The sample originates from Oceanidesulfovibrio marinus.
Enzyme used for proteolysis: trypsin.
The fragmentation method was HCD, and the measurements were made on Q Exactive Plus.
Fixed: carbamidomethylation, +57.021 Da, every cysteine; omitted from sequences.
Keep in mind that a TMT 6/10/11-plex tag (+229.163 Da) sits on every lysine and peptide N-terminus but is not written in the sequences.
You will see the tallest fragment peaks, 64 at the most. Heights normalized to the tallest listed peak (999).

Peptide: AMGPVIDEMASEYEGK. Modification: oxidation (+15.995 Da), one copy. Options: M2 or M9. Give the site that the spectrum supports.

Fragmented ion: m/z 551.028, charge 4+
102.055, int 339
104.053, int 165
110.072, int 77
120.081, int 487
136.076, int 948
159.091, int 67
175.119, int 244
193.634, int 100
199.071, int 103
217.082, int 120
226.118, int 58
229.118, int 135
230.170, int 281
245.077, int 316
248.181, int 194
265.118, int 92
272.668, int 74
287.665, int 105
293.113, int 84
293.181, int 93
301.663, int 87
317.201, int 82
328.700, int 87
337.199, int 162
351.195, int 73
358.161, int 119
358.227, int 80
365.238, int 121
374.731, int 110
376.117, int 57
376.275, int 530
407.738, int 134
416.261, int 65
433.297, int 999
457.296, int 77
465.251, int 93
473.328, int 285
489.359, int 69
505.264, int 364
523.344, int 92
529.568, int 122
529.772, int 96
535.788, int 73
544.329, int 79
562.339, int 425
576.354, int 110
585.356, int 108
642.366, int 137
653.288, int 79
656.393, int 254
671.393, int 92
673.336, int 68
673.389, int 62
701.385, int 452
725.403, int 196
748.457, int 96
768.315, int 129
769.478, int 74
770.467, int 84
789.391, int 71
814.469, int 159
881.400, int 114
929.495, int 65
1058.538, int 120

A modification at M2 accounts for b3 at 505.264, b5 at 701.385 and b6 at 814.469, whereas one at M9 does not. The answer is M2, corresponding to AM[+15.9949]GPVIDEMASEYEGK.

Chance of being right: 99%
Fragment assignments: 102.055 = imm(E) | 104.053 = imm(M) | 136.076 = imm(Y) | 199.071 = SE-H2O internal | 217.082 = SE internal | 229.118 = ID internal | 230.170 = cleaved tag | 245.077 = DE internal | 265.118 = EY-CO internal | 272.668 = y3-H2O++ | 293.113 = EY internal | 358.161 = IDE internal | 376.117 = DEM internal | 376.275 = y1 | 433.297 = y2 | 505.264 = b3 | 544.329 = y3-H2O | 562.339 = y3 | 673.389 = a5 | 701.385 = b5 | 725.403 = y4 | 814.469 = b6 | 929.495 = b7 | 1058.538 = b8